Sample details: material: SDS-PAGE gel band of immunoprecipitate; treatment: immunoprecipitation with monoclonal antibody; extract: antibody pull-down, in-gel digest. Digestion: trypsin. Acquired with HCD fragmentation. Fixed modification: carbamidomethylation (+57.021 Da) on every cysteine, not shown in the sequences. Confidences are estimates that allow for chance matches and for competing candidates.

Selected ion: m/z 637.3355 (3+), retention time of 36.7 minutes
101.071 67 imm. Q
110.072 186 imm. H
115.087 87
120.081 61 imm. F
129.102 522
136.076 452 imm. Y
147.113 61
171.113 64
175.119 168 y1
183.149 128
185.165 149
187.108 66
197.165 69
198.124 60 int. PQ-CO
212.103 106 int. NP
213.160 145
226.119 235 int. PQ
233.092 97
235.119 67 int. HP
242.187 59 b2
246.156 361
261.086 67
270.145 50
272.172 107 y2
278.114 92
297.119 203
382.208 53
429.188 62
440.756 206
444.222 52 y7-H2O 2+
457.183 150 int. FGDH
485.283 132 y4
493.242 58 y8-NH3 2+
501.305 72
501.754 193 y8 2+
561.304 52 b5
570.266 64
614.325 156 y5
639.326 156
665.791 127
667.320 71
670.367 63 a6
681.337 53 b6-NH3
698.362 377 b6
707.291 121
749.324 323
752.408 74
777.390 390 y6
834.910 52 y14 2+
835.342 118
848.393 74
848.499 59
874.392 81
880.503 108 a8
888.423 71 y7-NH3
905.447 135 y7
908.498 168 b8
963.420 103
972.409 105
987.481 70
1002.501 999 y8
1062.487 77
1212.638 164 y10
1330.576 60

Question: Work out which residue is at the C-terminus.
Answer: It is arginine (R).

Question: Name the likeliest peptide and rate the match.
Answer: KIFGDHPIPQYEVNPR
Probability correct: 0.99
Other candidates: none in contention

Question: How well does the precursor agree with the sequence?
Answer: The error is 0.0 ppm relative to the theoretical m/z of 637.3355.

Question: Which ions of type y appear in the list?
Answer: y1, y2, y4, y5, y6, y7, y8, y10 and y14.

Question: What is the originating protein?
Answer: HAUS augmin-like complex subunit 1 (HAUS1, Q96CS2, Homo sapiens), residues 17 to 32.